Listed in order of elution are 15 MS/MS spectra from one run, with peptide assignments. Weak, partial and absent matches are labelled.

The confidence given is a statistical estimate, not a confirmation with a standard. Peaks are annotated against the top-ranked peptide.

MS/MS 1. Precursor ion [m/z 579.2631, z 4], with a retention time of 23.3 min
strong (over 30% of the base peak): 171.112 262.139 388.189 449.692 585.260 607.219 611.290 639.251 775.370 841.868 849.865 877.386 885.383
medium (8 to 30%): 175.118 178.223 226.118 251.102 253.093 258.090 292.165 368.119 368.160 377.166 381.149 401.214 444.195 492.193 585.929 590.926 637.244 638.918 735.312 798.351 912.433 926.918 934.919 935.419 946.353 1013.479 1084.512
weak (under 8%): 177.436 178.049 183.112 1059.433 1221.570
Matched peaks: 775.370 y6, 877.386 y16 2+, 388.189 y6 2+, 841.868 y15 2+, 171.112 b2, 585.260 y16 3+, 611.290 y10 2+, 798.351 y14 2+, 401.214 y3, 1084.512 y9, 926.918 y17 2+, 175.118 y1, 1013.479 y8, 912.433 y7, 1221.570 y10
Match: VAGSM(+15.99)VASGDMAHATHPNYPER
Est. probability: 0.95
Share of listed intensity explained: 37%; Bonds covered: 12 of 21; Species: Mycolicibacterium smegmatis

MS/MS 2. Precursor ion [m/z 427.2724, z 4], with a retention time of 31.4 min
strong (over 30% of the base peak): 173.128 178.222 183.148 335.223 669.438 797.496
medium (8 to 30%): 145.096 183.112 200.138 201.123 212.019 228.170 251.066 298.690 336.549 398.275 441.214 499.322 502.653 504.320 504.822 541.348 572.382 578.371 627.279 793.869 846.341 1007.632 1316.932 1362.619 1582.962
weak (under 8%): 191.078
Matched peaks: 669.438 y6, 797.496 y8, 335.223 y6 2+, 173.128 a2, 1007.632 y10, 336.549 y10 3+, 201.123 b2, 504.320 y10 2+, 572.382 y5, 398.275 int AVKV, 183.112 b2-H2O, 228.170 int VK, 502.653 y15 3+
Match: VTTAVKVPIGAPVRIGK
Est. probability: 0.90
Share of listed intensity explained: 63%; Bonds covered: 5 of 16; Species: Mycolicibacterium smegmatis

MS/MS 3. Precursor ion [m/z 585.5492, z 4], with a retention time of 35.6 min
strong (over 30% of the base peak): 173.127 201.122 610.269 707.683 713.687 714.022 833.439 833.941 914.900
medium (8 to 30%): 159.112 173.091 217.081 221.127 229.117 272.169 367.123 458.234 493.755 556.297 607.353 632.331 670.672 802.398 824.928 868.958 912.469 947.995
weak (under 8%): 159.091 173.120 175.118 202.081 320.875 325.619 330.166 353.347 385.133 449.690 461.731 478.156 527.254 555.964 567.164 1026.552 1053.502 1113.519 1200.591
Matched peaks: 173.127 a2, 201.122 b2, 714.022 y20 3+ iso1, 833.941 y15 2+ iso1, 713.687 y20 3+, 833.439 y15 2+, 670.672 y19 3+, 912.469 y17 2+, 802.398 y7, 632.331 y18 3+, 217.081 int TD, 947.995 y18 2+, 824.928 y15-NH3 2+, 868.958 y16 2+, 229.117 int VE, 1053.502 y10, 175.118 y1, 555.964 y15 3+, 527.254 y10 2+, 330.166 b3
Match: TVEDASAPFRIVGGHTDSPNLR
Est. probability: 0.90
Share of listed intensity explained: 59%; Bonds covered: 9 of 21; Species: Mycolicibacterium smegmatis

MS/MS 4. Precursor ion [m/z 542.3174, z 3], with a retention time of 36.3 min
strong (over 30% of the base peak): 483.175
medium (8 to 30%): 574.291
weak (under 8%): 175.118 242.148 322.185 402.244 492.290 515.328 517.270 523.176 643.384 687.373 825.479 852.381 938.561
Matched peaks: 574.291 y6, 687.373 y7, 938.561 b10, 825.479 b9, 517.270 y5, 175.118 y1
Match: VKVLGEGAALLGGSPTR
Est. probability: 0.90
Share of listed intensity explained: 22%; Bonds covered: 5 of 16; Species: Mycolicibacterium smegmatis
Probably co-isolated: GTRDFSSTMQLVAGR/3 at m/z 542.61, with 402.244 y4, 515.328 y5, 643.384 y6, 852.381 b8

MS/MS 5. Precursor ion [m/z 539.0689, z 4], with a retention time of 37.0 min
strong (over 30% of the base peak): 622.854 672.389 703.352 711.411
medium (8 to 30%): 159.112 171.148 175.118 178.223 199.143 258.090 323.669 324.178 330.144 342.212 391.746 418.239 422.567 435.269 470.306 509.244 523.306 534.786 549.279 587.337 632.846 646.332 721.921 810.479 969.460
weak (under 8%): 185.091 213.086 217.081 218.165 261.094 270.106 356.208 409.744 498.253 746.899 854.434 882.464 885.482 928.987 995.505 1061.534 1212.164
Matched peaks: 672.389 y12 2+, 622.854 y11 2+, 711.411 b6, 587.337 y10 2+, 721.921 y13 2+, 810.479 b7, 171.148 int VV-CO, 523.306 y9 2+, 175.118 y1, 199.143 int VV, 356.208 b6 2+, 409.744 y7 2+
Match: LLRDNVVVAQNLTVSSLRR
Est. probability: 0.90
Share of listed intensity explained: 45%; Bonds covered: 7 of 18; Species: Mycolicibacterium smegmatis
Probably co-isolated: ADLPC(+57.02)GSTIGPMTAAR/3 at m/z 539.93, with 418.239 y4, 549.279 y5, 646.332 y6, 703.352 y7, 1061.534 y11

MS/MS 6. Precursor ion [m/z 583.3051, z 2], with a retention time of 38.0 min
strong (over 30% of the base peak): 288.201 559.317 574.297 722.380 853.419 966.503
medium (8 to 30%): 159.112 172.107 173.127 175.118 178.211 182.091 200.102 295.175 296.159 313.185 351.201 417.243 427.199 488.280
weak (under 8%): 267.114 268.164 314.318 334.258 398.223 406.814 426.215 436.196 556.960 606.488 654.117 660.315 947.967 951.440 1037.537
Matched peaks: 574.297 p-H2O 2+, 722.380 y6, 559.317 y5, 966.503 y8, 853.419 y7, 288.201 y2, 313.185 b3, 296.159 b3-NH3, 488.280 y4, 182.091 b2-H2O, 200.102 b2, 295.175 b3-H2O, 427.199 b4-NH3, 175.118 y1, 172.107 a2, 417.243 y3, 1037.537 y9, 660.315 b6-H2O, 426.215 b4-H2O
Match: QALMYAAELR
Est. probability: 0.99
Share of listed intensity explained: 82%; Bonds covered: 9 of 9

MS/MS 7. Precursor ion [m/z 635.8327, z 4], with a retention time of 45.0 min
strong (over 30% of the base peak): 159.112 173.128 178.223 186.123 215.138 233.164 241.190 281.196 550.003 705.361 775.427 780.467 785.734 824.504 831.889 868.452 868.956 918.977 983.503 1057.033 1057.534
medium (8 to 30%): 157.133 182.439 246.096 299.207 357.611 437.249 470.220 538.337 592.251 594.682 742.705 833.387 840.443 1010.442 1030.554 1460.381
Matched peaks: 868.956 y15 2+ iso1, 918.977 y16 2+, 868.452 y15 2+, 1057.534 y18 2+ iso1, 780.467 y6, 983.503 y17 2+, 186.123 b2, 281.196 b3-H2O, 1057.033 y18 2+, 775.427 y13 2+, 785.734 y20 3+, 299.207 b3, 538.337 y4
Match: GKLEFETGEEGREQAVLEHLLR
Est. probability: 0.90
Share of listed intensity explained: 47%; Bonds covered: 9 of 21

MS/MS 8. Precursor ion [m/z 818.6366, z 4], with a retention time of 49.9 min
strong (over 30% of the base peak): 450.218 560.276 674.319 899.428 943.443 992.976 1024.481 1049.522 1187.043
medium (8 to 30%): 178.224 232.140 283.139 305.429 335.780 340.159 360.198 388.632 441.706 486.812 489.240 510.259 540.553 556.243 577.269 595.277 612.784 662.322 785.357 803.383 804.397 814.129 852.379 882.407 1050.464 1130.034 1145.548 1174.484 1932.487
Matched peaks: 899.428 y8, 943.443 b17 2+, 450.218 y8 2+, 1187.043 b21 2+, 674.319 y6, 992.976 b18 2+, 1049.522 b19 2+, 560.276 y5, 1024.481 y18 2+, 852.379 b8, 612.784 b11 2+, 1174.484 y10, 441.706 y8-NH3 2+, 556.243 b10 2+, 814.129 p-H2O 4+, 360.198 y3, 489.240 y4, 882.407 y8-NH3, 232.140 y2, 340.159 int PQN, 577.269 b5, 804.397 b15 2+, 785.357 y7-NH3, 662.322 b12 2+
Match: GTRDFSSTMQLVAGRYDVLC(+57.02)DPQNAEQGR
Est. probability: 0.99
Share of listed intensity explained: 80%; Bonds covered: 15 of 28

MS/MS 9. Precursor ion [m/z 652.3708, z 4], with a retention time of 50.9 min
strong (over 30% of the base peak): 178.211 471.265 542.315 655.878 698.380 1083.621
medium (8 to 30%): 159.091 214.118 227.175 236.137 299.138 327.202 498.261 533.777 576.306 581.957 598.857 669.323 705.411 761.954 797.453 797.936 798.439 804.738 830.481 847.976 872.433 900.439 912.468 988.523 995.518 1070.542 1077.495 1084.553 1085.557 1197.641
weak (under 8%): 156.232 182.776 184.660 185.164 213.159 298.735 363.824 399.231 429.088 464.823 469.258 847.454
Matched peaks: 542.315 y12 2+, 1083.621 y12, 655.878 y14 2+, 698.380 b6, 705.411 y15 2+, 533.777 b10-H2O 2+, 761.954 y16 2+, 797.453 b7, 830.481 y9, 598.857 y13 2+, 498.261 b9-H2O 2+, 1085.557 b10 iso1, 1197.641 b11, 995.518 b9-H2O, 912.468 b8, 214.118 int VN, 1084.553 b10, 327.202 int LVN, 185.164 int LV-CO, 213.159 int LV, 399.231 b3
Match: RIELGEVDTALVNLPGVSAGAAAVRK
Est. probability: 0.90
Share of listed intensity explained: 55%; Bonds covered: 10 of 25; Species: Mycolicibacterium smegmatis

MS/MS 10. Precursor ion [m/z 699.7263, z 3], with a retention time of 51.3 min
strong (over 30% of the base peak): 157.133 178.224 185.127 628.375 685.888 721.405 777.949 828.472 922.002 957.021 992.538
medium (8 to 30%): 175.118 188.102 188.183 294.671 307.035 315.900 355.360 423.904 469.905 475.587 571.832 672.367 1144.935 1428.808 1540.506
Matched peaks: 957.021 y18 2+, 721.405 y13 2+, 828.472 y15 2+, 992.538 y19 2+, 685.888 y12 2+, 628.375 y11 2+, 777.949 y14 2+, 185.127 b2, 157.133 a2, 175.118 y1, 571.832 y10 2+
Match: IAAGETLADLGLSQDRLVVR
Est. probability: 0.90
Share of listed intensity explained: 65%; Bonds covered: 9 of 19; Species: Mycolicibacterium smegmatis

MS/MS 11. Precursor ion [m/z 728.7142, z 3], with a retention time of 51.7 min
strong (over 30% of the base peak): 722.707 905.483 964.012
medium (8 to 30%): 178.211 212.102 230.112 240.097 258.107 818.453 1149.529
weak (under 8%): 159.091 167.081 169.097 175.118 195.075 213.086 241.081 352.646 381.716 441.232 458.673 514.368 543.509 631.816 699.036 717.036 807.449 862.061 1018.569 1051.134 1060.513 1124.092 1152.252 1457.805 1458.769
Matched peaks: 964.012 y17 2+, 722.707 p-H2O 3+, 905.483 y8, 818.453 y7, 240.097 b2-H2O, 230.112 a2, 258.107 b2, 1149.529 b10-NH3, 159.091 immonium W, 241.081 b2-NH3, 1018.569 y9, 514.368 y4, 807.449 y14 2+, 175.118 y1, 631.816 b11-NH3 2+
Match: QEPSERPVGWLSGSC(+57.02)LLLR
Est. probability: 0.90
Share of listed intensity explained: 77%; Bonds covered: 7 of 18

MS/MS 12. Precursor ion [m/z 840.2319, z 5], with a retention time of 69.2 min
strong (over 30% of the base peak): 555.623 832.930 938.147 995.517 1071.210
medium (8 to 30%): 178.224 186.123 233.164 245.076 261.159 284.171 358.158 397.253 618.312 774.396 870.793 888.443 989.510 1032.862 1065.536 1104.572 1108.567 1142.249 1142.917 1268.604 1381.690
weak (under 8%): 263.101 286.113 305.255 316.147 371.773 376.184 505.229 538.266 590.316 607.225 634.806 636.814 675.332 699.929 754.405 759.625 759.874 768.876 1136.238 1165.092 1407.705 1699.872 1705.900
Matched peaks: 832.930 y14 2+, 938.147 y24 3+, 555.623 y14 3+, 989.510 y17 2+, 233.164 a2, 1032.862 y27 3+, 870.793 y22 3+, 618.312 b5, 284.171 y2, 397.253 y3, 888.443 b8, 774.396 b7, 358.158 int DEL, 261.159 b2, 245.076 int DE, 263.101 int FD, 505.229 b4, 286.113 int NNG, 675.332 b6, 590.316 a5, 754.405 y6, 316.147 int LSD, 376.184 b3
Match: LFDELGVNVNNGLSDLYDKIEALPASQREEIIEDLHK
Est. probability: 0.90
Share of listed intensity explained: 58%; Bonds covered: 15 of 36; Species: Mycolicibacterium smegmatis

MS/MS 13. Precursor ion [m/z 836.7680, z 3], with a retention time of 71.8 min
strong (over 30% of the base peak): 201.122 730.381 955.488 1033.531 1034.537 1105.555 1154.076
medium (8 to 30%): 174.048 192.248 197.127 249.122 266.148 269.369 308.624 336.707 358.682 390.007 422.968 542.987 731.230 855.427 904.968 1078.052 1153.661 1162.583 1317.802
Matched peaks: 955.488 y16 2+, 1033.531 y18 2+, 1154.076 y21-NH3 2+, 1105.555 y20 2+, 855.427 y14 2+, 1162.583 y21 2+, 904.968 y15 2+
Match: IANGSGVTVSEVNQLVDRFFEAR
Est. probability: 0.90
Share of listed intensity explained: 39%; Bonds covered: 6 of 22; Species: Mycolicibacterium smegmatis

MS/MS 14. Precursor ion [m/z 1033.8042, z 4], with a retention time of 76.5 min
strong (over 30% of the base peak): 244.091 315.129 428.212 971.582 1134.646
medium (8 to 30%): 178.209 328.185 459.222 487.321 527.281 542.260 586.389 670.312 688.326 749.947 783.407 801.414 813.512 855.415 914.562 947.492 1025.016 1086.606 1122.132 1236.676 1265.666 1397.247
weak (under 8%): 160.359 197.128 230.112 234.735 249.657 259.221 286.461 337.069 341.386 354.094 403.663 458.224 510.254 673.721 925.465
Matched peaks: 315.129 b3, 1134.646 y10, 244.091 b2, 971.582 y9, 428.212 b4, 487.321 y4, 527.281 b5, 586.389 y5, 914.562 y8, 1122.132 y21 2+, 1086.606 y20 2+, 813.512 y7, 510.254 b5-NH3
Match: DQAIVTDNGVTIIGYTDLAGRLPAQSSQLYGTNLVNLLK
Est. probability: 0.90
Share of listed intensity explained: 56%; Bonds covered: 12 of 38

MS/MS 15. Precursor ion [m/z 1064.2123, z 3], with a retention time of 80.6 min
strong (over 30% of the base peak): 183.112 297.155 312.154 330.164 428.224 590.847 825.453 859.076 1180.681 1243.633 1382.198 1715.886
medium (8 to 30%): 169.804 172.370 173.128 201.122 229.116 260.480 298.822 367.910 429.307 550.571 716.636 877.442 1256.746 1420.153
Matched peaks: 330.164 b3, 312.154 b3-H2O, 1243.633 y24 2+, 183.112 b2-H2O, 297.155 int PAQ, 825.453 y8, 428.224 y4, 173.128 a2, 201.122 b2
Match: VTEVFEPAQVVEFFATTDGQAVLANVSGHK
Est. probability: 0.60

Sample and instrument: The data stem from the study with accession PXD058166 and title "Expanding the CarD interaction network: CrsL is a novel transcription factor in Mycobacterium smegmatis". Taxonomy: Mycolicibacterium smegmatis. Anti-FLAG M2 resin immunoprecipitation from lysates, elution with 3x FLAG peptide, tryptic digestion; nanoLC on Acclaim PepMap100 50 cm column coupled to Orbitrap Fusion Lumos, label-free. The sample: material: cells; genotype: ApeB-FLAG; treatment: anhydrotetracycline induction; dose: 10 ng/mL anhydrotetracycline; time: stationary phase (24 h); medium: Middlebrook 7H9 with 0.2% glycerol and 0.05% Tween 80; extract: anti-FLAG immunoprecipitation eluate. The peptides result from digestion with trypsin. Setup: Orbitrap Fusion Lumos, HCD.